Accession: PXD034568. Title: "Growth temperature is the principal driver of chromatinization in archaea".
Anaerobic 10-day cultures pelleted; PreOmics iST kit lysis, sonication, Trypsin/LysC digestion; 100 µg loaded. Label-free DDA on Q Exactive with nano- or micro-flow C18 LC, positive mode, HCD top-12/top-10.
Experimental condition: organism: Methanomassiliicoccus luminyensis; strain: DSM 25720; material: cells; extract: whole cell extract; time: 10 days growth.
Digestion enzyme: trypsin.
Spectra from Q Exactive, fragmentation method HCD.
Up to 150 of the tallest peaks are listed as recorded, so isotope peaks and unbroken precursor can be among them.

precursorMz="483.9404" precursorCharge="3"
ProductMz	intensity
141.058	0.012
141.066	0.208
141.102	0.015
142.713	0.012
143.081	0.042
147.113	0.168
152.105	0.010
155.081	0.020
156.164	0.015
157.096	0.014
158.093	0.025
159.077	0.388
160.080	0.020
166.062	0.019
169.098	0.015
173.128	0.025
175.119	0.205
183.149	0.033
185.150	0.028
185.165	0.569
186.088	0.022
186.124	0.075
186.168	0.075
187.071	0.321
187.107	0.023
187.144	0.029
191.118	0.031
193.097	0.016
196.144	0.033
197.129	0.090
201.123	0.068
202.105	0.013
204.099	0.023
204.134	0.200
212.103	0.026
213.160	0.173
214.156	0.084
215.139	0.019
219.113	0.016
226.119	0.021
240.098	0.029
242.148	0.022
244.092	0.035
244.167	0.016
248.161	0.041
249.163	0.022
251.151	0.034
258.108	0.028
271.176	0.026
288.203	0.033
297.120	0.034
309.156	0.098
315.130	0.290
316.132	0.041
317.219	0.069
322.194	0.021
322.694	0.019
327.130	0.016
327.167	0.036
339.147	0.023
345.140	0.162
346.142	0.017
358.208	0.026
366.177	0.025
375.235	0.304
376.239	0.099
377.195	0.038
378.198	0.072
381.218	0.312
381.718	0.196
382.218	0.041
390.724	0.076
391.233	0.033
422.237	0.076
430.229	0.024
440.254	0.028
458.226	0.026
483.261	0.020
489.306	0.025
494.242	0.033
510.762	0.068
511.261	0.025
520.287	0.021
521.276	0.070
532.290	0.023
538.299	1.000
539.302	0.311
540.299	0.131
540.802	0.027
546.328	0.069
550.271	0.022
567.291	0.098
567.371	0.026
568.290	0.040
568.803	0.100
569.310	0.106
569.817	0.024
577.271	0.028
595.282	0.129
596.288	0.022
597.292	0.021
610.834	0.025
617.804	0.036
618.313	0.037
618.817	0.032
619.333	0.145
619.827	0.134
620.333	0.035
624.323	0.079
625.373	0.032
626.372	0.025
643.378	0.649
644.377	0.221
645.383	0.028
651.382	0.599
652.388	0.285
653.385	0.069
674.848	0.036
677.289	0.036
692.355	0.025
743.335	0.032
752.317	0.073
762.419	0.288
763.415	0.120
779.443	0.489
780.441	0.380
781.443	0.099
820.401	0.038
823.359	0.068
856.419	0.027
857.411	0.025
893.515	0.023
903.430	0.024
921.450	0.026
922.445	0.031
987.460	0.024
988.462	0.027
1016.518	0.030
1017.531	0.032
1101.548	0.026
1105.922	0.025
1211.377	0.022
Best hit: VLTGADIHPGATIGK - very high, 99%
PTMs: none
Chemical formula: C64H108N18O20
Share of listed intensity explained: 30%
Protein match: serine O-acetyltransferase (MMINT_08710, R9T9B7)
Residues: 60-74
Peak annotations:
147.113	y1
185.165	a2
186.124	y2-H2O
186.168	a2+i
187.107	y2-NH3
201.123	y4-NH3²⁺
204.134	y2
213.160	b2
226.119	PGA internal
244.092	GAD internal
317.219	y3
322.194	y7²⁺
327.167	PGAT internal
345.140	TGAD internal
346.142	TGAD internal+i
366.177	DIH internal
390.724	y8²⁺
440.254	PGATI internal
489.306	y5
546.328	y6
567.291	b12²⁺
568.803	y12²⁺
569.310	y12²⁺+i
619.333	y13²⁺
625.373	y7-H2O
626.372	y7-H2O+i
643.378	y7
644.377	y7+i
645.383	y7+2i
762.419	y8-H2O
763.415	y8-H2O+i
893.515	y9